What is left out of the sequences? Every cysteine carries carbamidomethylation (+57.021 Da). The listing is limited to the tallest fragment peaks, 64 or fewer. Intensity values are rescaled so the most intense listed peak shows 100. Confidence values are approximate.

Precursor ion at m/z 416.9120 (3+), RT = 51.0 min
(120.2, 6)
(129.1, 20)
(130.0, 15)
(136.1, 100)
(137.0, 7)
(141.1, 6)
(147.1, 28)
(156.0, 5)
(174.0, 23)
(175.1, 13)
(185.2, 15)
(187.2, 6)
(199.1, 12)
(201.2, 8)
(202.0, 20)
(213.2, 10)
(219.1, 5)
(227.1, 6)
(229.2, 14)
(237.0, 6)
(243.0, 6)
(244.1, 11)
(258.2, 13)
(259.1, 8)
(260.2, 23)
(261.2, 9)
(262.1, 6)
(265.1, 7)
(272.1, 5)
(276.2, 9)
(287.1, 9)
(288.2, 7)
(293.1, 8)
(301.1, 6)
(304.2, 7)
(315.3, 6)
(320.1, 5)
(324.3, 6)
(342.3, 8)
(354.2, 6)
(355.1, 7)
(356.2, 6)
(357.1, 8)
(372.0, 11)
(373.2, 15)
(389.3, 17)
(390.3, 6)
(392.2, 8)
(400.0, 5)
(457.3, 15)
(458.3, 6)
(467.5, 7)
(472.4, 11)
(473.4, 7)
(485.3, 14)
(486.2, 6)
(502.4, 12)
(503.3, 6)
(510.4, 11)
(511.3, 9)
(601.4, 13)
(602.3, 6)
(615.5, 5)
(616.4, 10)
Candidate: KDAGIYEVILK
Posterior probability: 99%
Other candidates: -
Elemental formula: C58H97N13O17; Error: +1.3 ppm; Share of listed intensity explained: 41%; Cleavages seen: 9 of 10; Measured neutral mass: 1247.714 Da; Residues the ladder does not order: K1-D2
Peak identities: 129.1 -> y1-H2O+; 136.1 -> Y immonium; 147.1 -> y1+; 244.1 -> b2+; 260.2 -> y2+; 287.1 -> a3+; 315.3 -> b3+; 372.0 -> b4+; 373.2 -> y3+; 389.3 -> b7++; 472.4 -> y4+; 485.3 -> b5+; 486.2 -> b5+ iso1; 601.4 -> y5+; 602.3 -> y5+ iso1

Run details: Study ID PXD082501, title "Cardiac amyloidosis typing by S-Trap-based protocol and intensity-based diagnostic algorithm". This sample is of Homo sapiens origin. Conditions of this sample: material: endomyocardial biopsy, amyloid-rich microdissected area; clinical group: cardiac amyloidosis; extract: S-Trap tryptic digest. Digested with trypsin. Recorded with HCD fragmentation (instrument: Orbitrap Fusion). MS2 resolution: low (0.5 m/z tolerance).